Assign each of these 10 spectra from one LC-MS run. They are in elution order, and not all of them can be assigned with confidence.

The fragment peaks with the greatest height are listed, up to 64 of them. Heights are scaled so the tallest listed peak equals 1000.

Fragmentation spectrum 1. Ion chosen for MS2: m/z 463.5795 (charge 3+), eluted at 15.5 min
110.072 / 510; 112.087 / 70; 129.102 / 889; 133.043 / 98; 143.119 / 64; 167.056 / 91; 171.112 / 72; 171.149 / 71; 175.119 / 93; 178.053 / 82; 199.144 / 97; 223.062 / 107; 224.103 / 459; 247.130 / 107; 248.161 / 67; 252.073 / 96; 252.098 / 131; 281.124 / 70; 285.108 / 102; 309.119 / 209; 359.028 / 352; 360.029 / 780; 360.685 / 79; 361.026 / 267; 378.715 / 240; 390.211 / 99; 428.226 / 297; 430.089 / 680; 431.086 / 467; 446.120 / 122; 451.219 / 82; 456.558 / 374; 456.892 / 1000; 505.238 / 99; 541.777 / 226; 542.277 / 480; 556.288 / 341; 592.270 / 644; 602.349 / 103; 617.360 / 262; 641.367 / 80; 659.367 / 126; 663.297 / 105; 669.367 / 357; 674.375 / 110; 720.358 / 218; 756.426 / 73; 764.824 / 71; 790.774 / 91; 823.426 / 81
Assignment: (cam)-RVDQLKSDQSR (35%); RVD(cam)QLKSDQSR (35%)
Assignments, assuming the first:
  175.119 y1
  390.211 y3
  505.238 y4
  592.270 y5
  720.358 y6
  360.685 y6^2
  428.226 b3
  556.288 b4
  669.367 b5
  112.087 immonium R-NH3

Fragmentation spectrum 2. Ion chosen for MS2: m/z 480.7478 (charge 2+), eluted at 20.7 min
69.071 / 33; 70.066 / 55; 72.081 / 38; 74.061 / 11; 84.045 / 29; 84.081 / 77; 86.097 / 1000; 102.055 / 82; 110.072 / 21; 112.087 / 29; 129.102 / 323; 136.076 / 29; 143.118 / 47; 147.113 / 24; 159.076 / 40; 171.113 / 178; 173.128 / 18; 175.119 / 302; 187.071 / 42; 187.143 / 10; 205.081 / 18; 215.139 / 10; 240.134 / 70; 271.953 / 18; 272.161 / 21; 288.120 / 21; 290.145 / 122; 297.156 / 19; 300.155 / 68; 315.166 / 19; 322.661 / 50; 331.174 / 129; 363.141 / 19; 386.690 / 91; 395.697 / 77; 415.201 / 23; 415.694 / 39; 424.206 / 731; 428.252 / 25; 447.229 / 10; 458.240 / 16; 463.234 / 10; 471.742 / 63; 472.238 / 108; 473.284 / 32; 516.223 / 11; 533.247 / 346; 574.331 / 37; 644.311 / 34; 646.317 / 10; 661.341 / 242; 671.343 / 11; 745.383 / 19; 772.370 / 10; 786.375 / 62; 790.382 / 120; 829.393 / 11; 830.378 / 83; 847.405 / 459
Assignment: unknown

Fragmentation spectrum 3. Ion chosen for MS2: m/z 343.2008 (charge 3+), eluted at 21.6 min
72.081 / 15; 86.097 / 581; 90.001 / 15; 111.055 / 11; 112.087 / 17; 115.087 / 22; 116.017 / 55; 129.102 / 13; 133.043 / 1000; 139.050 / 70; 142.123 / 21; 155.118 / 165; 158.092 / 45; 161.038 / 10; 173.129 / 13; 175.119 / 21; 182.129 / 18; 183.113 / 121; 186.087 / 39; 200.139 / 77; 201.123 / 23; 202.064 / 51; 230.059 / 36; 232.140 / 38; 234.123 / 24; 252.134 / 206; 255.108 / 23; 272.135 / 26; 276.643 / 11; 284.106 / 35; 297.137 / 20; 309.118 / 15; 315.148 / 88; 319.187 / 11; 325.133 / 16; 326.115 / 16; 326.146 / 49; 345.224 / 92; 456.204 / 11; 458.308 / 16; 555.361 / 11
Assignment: QKSEPLIGR (85%)
Assignments:
  175.119 y1
  232.140 y2
  345.224 y3
  458.308 y4
  555.361 y5
  158.092 y1-NH3
  456.204 b4-NH3
  276.643 b5-H2O^2
  86.097 immonium L/I
  112.087 immonium R-NH3

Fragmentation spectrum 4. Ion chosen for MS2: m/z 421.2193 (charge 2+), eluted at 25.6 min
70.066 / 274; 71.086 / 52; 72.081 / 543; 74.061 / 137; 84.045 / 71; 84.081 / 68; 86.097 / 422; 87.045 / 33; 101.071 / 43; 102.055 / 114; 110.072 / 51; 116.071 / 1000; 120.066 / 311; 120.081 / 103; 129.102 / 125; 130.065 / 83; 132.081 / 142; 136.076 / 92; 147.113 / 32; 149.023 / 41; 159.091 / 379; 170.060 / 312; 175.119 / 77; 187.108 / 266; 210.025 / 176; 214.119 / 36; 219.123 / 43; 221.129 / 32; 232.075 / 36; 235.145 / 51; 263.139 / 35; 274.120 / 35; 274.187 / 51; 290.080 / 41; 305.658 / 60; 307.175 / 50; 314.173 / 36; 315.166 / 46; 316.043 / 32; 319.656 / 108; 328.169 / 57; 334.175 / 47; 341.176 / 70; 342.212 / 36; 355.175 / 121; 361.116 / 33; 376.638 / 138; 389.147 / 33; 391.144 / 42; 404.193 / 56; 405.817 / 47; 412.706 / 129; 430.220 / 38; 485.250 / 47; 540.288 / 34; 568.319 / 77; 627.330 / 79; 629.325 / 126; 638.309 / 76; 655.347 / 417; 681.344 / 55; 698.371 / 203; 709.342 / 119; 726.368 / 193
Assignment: WSRPQAP (98%)
Assignments:
  116.071 y1
  187.108 y2
  315.166 y3
  568.319 y5
  655.347 y6
  274.120 b2
  430.220 b3
  328.169 b5^2
  726.368 b6
  638.309 b5-NH3
  319.656 b5-NH3^2
  709.342 b6-NH3
  355.175 b6-NH3^2
  698.371 a6
  412.706 prec-NH3^2
  70.066 immonium P
  84.045 immonium Q-NH3
  101.071 immonium Q
  159.091 immonium W

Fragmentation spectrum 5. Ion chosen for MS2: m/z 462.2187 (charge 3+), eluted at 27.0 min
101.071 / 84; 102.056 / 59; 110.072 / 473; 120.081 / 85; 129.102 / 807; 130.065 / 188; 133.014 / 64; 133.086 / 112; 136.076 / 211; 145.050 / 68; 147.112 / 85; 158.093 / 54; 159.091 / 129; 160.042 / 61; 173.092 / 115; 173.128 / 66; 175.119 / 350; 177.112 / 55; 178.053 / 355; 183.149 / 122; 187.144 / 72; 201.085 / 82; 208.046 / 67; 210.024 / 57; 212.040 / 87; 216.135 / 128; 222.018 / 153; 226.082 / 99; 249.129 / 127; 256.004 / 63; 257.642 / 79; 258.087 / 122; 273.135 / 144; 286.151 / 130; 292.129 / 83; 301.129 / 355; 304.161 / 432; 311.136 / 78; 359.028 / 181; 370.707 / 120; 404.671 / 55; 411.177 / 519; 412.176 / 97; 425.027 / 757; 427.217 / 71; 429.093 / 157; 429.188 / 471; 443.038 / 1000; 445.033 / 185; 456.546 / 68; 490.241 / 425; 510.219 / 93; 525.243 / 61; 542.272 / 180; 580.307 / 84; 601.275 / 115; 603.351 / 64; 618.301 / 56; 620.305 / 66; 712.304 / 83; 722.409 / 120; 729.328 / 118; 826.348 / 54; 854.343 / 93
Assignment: HYQINQ(-nh3)QWER (60%); HYQIN(-nh3)QQWER (10%); HYQINQQ(-nh3)WER (5%)
Assignments, assuming the first:
  175.119 y1
  304.161 y2
  490.241 y3
  618.301 y4
  729.328 y5
  301.129 b2
  429.188 b3
  542.272 b4
  158.093 y1-NH3
  286.151 y2-H2O
  601.275 y4-NH3
  712.304 y5-NH3
  826.348 y6-NH3
  411.177 b3-H2O
  525.243 b4-NH3
  273.135 a2
  456.546 prec-NH3^3
  101.071 immonium Q
  102.056 immonium E
  110.072 immonium H
  136.076 immonium Y
  159.091 immonium W

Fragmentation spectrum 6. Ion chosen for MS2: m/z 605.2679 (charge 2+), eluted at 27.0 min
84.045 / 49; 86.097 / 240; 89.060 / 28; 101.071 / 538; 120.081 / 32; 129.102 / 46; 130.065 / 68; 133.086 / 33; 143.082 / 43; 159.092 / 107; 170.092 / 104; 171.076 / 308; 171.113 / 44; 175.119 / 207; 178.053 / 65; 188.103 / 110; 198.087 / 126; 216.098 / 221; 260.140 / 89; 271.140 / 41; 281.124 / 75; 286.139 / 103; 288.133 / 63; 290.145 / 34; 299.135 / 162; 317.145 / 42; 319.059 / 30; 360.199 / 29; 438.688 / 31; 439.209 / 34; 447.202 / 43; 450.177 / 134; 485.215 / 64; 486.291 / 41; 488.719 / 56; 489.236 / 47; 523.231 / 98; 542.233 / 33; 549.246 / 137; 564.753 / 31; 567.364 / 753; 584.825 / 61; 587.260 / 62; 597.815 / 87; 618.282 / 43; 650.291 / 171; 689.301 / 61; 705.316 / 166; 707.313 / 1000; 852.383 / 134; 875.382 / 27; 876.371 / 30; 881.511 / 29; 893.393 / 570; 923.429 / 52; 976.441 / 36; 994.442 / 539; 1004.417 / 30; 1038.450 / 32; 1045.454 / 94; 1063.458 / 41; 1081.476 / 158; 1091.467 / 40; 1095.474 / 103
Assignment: (cam)-ASTWGTVC(cam)DR (85%)
Assignments:
  175.119 y1
  290.145 y2
  450.177 y3
  549.246 y4
  650.291 y5
  707.313 y6
  893.393 y7
  447.202 y7^2
  994.442 y8
  1081.476 y9
  216.098 b2
  317.145 b3
  689.301 y6-H2O
  875.382 y7-H2O
  876.371 y7-NH3
  438.688 y7-NH3^2
  488.719 y8-H2O^2
  1063.458 y9-H2O
  198.087 b2-H2O
  299.135 b3-H2O
  485.215 b4-H2O
  542.233 b5-H2O
  101.071 a1
  188.103 a2
  260.140 internal TW-CO
  288.133 internal TW
  159.092 immonium W

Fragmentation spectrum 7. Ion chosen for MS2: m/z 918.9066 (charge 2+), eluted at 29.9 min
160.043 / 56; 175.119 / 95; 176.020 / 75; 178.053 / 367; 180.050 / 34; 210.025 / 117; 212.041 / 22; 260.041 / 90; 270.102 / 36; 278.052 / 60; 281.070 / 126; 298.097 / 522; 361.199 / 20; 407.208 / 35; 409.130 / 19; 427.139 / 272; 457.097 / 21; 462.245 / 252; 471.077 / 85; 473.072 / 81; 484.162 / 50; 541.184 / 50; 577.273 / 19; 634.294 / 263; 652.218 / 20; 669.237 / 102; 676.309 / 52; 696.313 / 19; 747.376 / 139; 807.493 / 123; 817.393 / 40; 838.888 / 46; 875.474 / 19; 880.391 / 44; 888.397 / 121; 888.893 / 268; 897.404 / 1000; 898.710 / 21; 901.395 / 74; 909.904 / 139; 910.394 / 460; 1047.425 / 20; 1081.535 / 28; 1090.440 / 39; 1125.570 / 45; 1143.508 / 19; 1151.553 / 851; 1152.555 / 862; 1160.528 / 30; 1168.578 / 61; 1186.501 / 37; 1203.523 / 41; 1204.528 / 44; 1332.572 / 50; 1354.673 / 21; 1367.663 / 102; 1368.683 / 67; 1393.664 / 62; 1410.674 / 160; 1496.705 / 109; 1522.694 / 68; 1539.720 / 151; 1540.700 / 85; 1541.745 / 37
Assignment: C(cam)HEGGQSYK(carb)IGDTWR (50%)
Assignments:
  175.119 y1
  361.199 y2
  462.245 y3
  577.273 y4
  634.294 y5
  747.376 y6
  1081.535 y8
  1168.578 y9
  1410.674 y12
  1539.720 y13
  838.888 y14^2
  298.097 b2
  427.139 b3
  484.162 b4
  541.184 b5
  669.237 b6
  1090.440 b9
  1203.523 b10
  1151.553 y9-NH3
  1393.664 y12-NH3
  1522.694 y13-NH3
  409.130 b3-H2O
  652.218 b6-NH3
  1186.501 b10-NH3
  270.102 a2
  909.904 prec-H2O^2
  910.394 prec-NH3^2
  1152.555 y9-NH3+i
  1204.528 b10+i

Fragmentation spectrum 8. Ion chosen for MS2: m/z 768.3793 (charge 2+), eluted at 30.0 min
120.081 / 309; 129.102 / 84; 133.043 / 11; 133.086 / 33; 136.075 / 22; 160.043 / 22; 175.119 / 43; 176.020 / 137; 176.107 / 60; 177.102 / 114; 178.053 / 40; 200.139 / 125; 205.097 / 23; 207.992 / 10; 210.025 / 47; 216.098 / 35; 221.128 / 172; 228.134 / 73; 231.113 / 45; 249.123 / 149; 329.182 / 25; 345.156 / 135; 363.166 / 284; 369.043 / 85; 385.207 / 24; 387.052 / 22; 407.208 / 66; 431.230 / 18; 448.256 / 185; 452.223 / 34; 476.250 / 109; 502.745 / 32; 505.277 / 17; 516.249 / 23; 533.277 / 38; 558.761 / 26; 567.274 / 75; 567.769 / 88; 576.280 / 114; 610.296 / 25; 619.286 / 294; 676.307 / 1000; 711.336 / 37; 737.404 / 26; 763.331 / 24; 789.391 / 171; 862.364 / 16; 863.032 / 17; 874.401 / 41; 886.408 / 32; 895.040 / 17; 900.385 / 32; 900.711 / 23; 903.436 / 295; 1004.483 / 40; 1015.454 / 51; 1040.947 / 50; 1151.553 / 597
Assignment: DLRFTNIGPDTMR (90%)
Assignments:
  175.119 y1
  407.208 y3
  619.286 y5
  676.307 y6
  789.391 y7
  903.436 y8
  452.223 y8^2
  1004.483 y9
  502.745 y9^2
  1151.553 y10
  576.280 y10^2
  886.408 y8-NH3
  567.274 y10-H2O^2
  567.769 y10-NH3^2
  200.139 internal NI-CO
  216.098 internal TN
  221.128 internal FT-CO
  228.134 internal NI
  231.113 internal FT-H2O
  249.123 internal FT
  329.182 internal TNI
  345.156 internal FTN-H2O
  363.166 internal FTN
  476.250 internal FTNI
  120.081 immonium F

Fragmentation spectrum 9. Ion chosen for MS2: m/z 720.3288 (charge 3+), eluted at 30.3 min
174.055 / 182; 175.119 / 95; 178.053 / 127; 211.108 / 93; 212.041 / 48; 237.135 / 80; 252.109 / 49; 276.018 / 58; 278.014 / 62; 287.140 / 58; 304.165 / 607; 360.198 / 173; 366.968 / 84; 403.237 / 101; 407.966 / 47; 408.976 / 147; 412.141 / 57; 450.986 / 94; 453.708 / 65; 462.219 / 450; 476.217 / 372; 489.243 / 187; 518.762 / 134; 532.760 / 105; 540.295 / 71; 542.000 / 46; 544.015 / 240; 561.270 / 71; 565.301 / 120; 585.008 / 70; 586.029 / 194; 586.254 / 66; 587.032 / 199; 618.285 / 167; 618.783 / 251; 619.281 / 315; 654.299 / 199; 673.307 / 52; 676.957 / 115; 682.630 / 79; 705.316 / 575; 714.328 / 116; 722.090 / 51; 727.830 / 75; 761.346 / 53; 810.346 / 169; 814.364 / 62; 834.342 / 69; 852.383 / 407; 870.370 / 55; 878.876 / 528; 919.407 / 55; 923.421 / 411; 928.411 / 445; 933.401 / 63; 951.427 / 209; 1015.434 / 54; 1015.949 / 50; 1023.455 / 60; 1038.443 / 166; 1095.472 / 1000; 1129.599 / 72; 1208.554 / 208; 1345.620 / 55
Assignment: IW(kyn)VHNC(cam)HIGDAFSEEANR (90%)
Assignments:
  175.119 y1
  360.198 y3
  489.243 y4
  618.285 y5
  705.316 y6
  852.383 y7
  923.421 y8
  462.219 y8^2
  1038.443 y9
  1095.472 y10
  1208.554 y11
  1345.620 y12
  673.307 y12^2
  810.346 y14^2
  878.876 y15^2
  586.254 y15^3
  928.411 y16^2
  619.281 y16^3
  1023.455 y17^2
  682.630 y17^3
  304.165 b2
  403.237 b3
  540.295 b4
  814.364 b6
  951.427 b7
  476.217 b7^2
  532.760 b8^2
  561.270 b9^2
  618.783 b10^2
  654.299 b11^2
  727.830 b12^2
  870.370 y15-NH3^2
  919.407 y16-H2O^2
  714.328 prec-H2O^3
  237.135 internal VH
  252.109 internal HN
  412.141 internal HNC(cam)

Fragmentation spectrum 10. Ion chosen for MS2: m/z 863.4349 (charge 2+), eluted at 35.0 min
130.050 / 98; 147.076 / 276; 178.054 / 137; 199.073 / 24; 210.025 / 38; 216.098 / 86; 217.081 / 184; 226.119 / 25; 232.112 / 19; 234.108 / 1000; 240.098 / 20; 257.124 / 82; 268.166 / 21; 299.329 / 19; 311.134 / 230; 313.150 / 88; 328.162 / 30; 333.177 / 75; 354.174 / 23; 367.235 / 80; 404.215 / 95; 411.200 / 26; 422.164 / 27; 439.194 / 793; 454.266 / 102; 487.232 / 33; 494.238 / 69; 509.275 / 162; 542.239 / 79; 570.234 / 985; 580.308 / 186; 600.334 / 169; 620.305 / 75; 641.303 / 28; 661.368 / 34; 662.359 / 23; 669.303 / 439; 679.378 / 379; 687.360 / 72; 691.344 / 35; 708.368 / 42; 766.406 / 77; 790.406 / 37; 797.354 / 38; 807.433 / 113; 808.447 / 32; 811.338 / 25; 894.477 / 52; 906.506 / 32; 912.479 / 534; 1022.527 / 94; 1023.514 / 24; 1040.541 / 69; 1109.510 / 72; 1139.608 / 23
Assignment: QAQQMVQPQSPVAVSQ (98%)
Assignments:
  147.076 y1
  234.108 y2
  333.177 y3
  404.215 y4
  600.334 y6
  687.360 y7
  912.479 y9
  1040.541 y10
  1139.608 y11
  328.162 b3
  130.050 y1-NH3
  216.098 y2-H2O
  217.081 y2-NH3
  894.477 y9-H2O
  1022.527 y10-H2O
  1023.514 y10-NH3
  311.134 b3-NH3
  439.194 b4-NH3
  570.234 b5-NH3
  669.303 b6-NH3
  797.354 b7-NH3
  1109.510 b10-NH3
  226.119 internal QP
  257.124 internal QQ
  268.166 internal PVA
  313.150 internal PQS
  354.174 internal QPQ
  367.235 internal PVAV
  454.266 internal PVAVS
  487.232 internal QQMV
  509.275 internal PQSPV
  580.308 internal PQSPVA

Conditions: Taxonomy: Homo sapiens. The protease used was trypsin. The technique used to fragment the peptides was HCD.